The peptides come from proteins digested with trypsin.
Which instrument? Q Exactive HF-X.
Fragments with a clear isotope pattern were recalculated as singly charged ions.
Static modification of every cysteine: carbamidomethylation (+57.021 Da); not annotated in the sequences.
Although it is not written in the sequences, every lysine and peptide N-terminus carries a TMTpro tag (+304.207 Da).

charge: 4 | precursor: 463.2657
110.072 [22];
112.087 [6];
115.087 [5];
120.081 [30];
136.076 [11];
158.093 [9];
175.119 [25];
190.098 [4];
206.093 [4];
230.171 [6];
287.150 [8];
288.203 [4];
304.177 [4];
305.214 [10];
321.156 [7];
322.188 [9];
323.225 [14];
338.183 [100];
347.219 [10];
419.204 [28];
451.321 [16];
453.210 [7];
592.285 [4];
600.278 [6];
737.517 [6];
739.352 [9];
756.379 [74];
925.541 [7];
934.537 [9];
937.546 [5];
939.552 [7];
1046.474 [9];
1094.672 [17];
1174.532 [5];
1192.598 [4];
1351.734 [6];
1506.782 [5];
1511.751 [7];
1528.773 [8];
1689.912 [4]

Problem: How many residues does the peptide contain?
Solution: 9 residues long.

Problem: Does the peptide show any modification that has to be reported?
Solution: No modifications to list.

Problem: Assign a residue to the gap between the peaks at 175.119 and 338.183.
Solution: For a gap of 163.064, the match is tyrosine (Y), with residue mass 163.063.

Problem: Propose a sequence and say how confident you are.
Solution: KLEDFRDYR - very high

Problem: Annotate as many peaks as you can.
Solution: 175.119: y_1+; 338.183: y_2+; 453.210: y_3+; 756.379: y_5+; 737.517: b_1+; 1094.672: b_4+; 158.093: y_1-NH3+; 321.156: y_2-NH3+; 592.285: y_4-NH3+; 739.352: y_5-NH3+; 304.177: internal FR; 419.204: internal DFR; 112.087: immonium R-NH3; 120.081: immonium F; 136.076: immonium Y; 305.214: cleaved tag

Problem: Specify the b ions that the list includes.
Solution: b1 and b4.

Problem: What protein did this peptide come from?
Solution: Alpha-actinin-1 (ACTN1, P12814), residues 312 to 320 (shared; other genes: 3).

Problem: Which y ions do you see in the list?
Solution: y1, y2, y3 and y5.

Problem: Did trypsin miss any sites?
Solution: Missed cleavages: 2; C-terminal to K1 and R6.